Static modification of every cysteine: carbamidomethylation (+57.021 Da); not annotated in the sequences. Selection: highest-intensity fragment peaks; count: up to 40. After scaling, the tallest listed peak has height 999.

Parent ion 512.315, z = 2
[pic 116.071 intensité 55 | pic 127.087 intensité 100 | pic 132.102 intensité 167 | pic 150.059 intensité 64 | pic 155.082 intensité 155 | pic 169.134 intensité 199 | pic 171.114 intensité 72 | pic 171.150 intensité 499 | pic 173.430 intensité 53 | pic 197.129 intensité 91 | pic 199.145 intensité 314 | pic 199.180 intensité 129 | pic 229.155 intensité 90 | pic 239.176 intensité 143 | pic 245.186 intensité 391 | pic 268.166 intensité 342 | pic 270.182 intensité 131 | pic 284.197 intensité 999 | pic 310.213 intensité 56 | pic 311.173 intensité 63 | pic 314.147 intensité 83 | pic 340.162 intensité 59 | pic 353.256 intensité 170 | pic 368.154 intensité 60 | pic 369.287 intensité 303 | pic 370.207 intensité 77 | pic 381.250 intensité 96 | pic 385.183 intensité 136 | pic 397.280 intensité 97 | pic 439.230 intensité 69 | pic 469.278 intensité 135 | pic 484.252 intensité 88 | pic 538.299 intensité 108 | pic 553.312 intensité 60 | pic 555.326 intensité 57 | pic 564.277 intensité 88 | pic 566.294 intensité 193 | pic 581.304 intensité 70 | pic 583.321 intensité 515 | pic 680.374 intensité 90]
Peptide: VVAAGANPVLI 99%
PTMs: none | Molecular formula: C47H82N12O13 | Theoretical neutral mass: 1022.6124 Da | Intensity explained: 41% | Cleavages seen: 7 of 10 | Observed mass: 1022.615 Da | Specificity: one end was not made by the enzyme | Stretches of unproven order: A4-A6
Peak annotations:
[pic 116.071 intensité 55 unassigned | pic 127.087 intensité 100 unassigned | pic 132.102 intensité 167 y1 | pic 150.059 intensité 64 unassigned | pic 155.082 intensité 155 unassigned | pic 169.134 intensité 199 unassigned | pic 171.114 intensité 72 unassigned | pic 171.150 intensité 499 a2 | pic 173.430 intensité 53 unassigned | pic 197.129 intensité 91 unassigned | pic 199.145 intensité 314 b2 | pic 199.180 intensité 129 unassigned | pic 229.155 intensité 90 unassigned | pic 239.176 intensité 143 unassigned | pic 245.186 intensité 391 y2 | pic 268.166 intensité 342 unassigned | pic 270.182 intensité 131 b3 | pic 284.197 intensité 999 unassigned | pic 310.213 intensité 56 internal PVL | pic 311.173 intensité 63 internal NPV | pic 314.147 intensité 83 internal AGAN | pic 340.162 intensité 59 internal GANP | pic 353.256 intensité 170 unassigned | pic 368.154 intensité 60 unassigned | pic 369.287 intensité 303 unassigned | pic 370.207 intensité 77 unassigned | pic 381.250 intensité 96 unassigned | pic 385.183 intensité 136 unassigned | pic 397.280 intensité 97 unassigned | pic 439.230 intensité 69 unassigned | pic 469.278 intensité 135 b6 | pic 484.252 intensité 88 unassigned | pic 538.299 intensité 108 unassigned | pic 553.312 intensité 60 unassigned | pic 555.326 intensité 57 a7 | pic 564.277 intensité 88 unassigned | pic 566.294 intensité 193 b7-NH3 | pic 581.304 intensité 70 unassigned | pic 583.321 intensité 515 b7 | pic 680.374 intensité 90 b8]

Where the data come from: The sample was taken from Arabidopsis thaliana. Recorded for this sample: strain: T87 cell line; material: cultured cells; genotype: stably expressing 3xFLAG-10xHis-NRPE1 and GFP; extract: anti-FLAG affinity purified Pol V complex; medium: JPL3 medium. The peptides result from digestion with trypsin. Peptides were fragmented with HCD and the spectra were recorded on Q Exactive.